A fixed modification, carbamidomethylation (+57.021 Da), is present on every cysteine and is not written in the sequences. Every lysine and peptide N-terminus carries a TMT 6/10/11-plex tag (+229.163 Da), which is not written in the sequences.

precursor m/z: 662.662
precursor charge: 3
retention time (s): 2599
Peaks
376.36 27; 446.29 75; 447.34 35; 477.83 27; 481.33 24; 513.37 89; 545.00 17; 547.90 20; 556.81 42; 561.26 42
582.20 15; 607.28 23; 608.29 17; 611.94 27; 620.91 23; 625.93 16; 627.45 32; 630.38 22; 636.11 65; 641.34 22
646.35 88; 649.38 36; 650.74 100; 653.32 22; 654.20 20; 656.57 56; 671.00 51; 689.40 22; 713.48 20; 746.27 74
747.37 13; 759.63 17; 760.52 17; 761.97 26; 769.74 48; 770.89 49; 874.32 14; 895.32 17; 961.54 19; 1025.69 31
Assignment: TLSDPPGGASQGQDPSSR
Probability: 90%
Also possible: none close
Modified residues: only the fixed ones; Molecular formula: C78[13C]4H133N24[15N]O32; Monoisotopic mass: 1984.9653 Da; Share of listed intensity explained: 56%; Cleavages seen: 7 of 17; Source protein: Capping protein, Arp2/3 and myosin-I linker protein 3 (Carmil3, Q3UFQ8); Protein positions: 865-882; Protein's organism: Mus musculus; Precursor neutral mass: 1984.964 Da; Order not shown by the fragments: T1-D4, P5-A9, P15-R18
What each peak is: 446.29 is y4; 481.33 is y9 2+; 513.37 is b9 2+ or b3-H2O; 547.90 is b10-H2O 2+; 556.81 is b10 2+; 561.26 is y5; 611.94 is b11-H2O 2+; 620.91 is b11 2+; 646.35 is b4; 649.38 is b12 2+; 671.00 is y14 2+; 689.40 is y6; 713.48 is b13 2+; 746.27 is y7; 747.37 is y7 isotope; 761.97 is b14-H2O 2+; 770.89 is b14 2+; 874.32 is y8; 961.54 is y9; 1025.69 is b9

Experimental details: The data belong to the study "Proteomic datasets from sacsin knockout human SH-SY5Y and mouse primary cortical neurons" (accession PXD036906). The sample material stems from Mus musculus. Peptides were produced with trypsin as the protease. MS2 fragmentation method: CID. Fragment tolerance: 0.5 m/z.